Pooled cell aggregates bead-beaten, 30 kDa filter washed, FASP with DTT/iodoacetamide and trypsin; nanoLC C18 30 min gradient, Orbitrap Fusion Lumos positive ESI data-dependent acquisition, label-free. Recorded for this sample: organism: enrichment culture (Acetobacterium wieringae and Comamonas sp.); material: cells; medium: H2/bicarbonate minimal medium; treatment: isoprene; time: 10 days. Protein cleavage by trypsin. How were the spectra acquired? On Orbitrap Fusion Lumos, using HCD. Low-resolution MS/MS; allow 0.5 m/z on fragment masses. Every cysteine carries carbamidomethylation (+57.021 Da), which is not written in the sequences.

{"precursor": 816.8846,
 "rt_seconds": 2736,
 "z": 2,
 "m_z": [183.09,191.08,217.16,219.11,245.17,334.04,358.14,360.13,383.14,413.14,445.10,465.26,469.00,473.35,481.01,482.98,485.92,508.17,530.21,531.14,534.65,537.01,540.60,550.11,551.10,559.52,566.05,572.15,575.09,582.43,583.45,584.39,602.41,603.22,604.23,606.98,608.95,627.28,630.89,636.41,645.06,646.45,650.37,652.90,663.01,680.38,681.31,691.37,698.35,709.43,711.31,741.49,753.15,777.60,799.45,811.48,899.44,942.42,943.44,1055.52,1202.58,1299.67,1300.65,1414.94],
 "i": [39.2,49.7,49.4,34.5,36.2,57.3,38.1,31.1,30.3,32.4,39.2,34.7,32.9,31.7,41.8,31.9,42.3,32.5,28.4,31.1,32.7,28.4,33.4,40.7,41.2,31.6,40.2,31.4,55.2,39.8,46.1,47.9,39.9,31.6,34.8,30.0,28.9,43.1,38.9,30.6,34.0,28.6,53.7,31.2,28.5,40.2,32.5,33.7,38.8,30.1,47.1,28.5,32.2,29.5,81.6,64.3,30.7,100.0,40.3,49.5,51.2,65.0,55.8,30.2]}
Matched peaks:
698.35 → y6
811.48 → y7 +L
942.42 → y8 +M
1055.52 → y9 +L
1202.58 → y10 +F
1299.67 → y11 +P
650.37 → y11^2
219.11 → b2 +AF
334.04 → b3 +D
691.37 → b6 +PFL
191.08 → a2
943.44 → y8+i
1300.65 → y11+i
Candidate sequences:
#1 AFDPFLMLDSFDSK | confident, 99%
PTMs: none
Calculated mass: 1631.7541 Da
Cleavages seen: 7 of 13
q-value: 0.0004
Residues whose order the peaks leave open: A1-F2, D9-K14